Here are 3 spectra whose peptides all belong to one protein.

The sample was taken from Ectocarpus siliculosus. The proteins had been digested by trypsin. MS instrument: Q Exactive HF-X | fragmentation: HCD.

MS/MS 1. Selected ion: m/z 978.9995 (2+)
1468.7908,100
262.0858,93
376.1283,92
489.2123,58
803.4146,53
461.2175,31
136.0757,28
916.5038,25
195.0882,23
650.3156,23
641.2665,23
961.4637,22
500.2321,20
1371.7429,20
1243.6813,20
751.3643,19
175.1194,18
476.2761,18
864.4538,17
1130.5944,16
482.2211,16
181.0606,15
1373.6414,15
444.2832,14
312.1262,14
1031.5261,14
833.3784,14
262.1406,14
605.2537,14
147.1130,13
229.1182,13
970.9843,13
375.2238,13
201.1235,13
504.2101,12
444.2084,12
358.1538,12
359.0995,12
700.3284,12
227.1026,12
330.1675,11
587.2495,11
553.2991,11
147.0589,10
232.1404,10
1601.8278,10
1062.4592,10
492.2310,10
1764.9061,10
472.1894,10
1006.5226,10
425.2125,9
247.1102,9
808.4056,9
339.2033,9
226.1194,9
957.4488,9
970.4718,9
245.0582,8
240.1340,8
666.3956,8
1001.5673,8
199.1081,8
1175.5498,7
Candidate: NM(+15.99)NLPGAIVDLPTLTEKD (0.99)
Interpreted peaks:
199.1081	internal PT
201.1235	internal DL-CO
226.1194	internal PGA
229.1182	internal DL
245.0582	b(2)-NH3
262.0858	b(2)
262.1406	y(2)
339.2033	internal LPGA
359.0995	b(3)-NH3
376.1283	b(3)
425.2125	b(4)-CH4SO
461.2175	a(4)
472.1894	b(4)-NH3
489.2123	b(4)
492.2310	y(4)
553.2991	internal PGAIVD
803.4146	y(7)
916.5038	y(8)
1031.5261	y(9)
1130.5944	y(10)
1243.6813	y(11)
1371.7429	y(13)
1468.7908	y(14)

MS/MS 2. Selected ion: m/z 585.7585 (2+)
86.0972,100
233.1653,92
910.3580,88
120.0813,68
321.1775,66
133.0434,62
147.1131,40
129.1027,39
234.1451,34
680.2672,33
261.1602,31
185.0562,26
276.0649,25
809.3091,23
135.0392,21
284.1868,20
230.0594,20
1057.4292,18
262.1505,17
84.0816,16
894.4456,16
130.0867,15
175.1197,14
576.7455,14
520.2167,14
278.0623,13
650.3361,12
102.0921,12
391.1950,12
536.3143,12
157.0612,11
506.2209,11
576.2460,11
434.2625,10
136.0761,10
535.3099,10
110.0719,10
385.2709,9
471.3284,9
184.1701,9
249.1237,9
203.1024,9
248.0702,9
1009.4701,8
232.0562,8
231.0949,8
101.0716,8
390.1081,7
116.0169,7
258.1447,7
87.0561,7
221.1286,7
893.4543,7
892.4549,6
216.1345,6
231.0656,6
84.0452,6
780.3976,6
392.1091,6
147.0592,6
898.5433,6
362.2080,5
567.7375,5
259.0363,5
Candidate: IFTEC(+71.04)DESR (0.90)
Interpreted peaks:
84.0452	immonium E-H2O
86.0972	immonium L/I
120.0813	immonium F
175.1197	y(1)
221.1286	internal FT-CO
233.1653	a(2)
249.1237	internal FT
261.1602	b(2)
262.1505	y(2)
362.2080	b(3)
391.1950	y(3)
506.2209	y(4)
520.2167	y(8)-H2O++
680.2672	y(5)
809.3091	y(6)
910.3580	y(7)
1057.4292	y(8)

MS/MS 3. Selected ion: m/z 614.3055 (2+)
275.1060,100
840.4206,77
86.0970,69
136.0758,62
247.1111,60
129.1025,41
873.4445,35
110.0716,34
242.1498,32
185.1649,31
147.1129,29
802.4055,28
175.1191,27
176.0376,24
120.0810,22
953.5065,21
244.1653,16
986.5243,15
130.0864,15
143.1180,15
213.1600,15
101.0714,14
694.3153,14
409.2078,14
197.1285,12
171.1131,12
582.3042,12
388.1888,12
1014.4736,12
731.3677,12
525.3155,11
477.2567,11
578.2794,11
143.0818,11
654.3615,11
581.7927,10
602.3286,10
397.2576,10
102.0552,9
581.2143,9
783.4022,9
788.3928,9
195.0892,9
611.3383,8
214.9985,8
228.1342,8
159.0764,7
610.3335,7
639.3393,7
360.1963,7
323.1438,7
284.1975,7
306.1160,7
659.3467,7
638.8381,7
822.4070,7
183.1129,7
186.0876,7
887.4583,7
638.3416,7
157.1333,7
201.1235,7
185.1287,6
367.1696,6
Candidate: (+27.99)-M(+15.99)VLGEEGAHIK (0.90)
Interpreted peaks:
86.0970	immonium L/I
102.0552	immonium E
110.0716	immonium H
129.1025	y(1)-H2O
130.0864	y(1)-NH3
143.1180	internal LG-CO
147.1129	y(1)
171.1131	internal LG
176.0376	b(1)
185.1649	internal VL-CO
213.1600	internal VL
247.1111	a(2)
275.1060	b(2)
360.1963	a(3)
388.1888	b(3)
397.2576	y(3)
477.2567	y(9)++
525.3155	y(5)
582.3042	p-CH4SO++
654.3615	y(6)
783.4022	y(7)
822.4070	y(8)-H2O
840.4206	y(8)
953.5065	y(9)

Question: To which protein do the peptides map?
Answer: Pyruvate kinase (Esi_0349_0012, D7FYR2).

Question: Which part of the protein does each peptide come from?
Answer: IFTECDESR (15-23), NMNLPGAIVDLPTLTEKD (180-197), MVLGEEGAHIK (229-239).

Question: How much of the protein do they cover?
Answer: 38 of 504 residues (8%).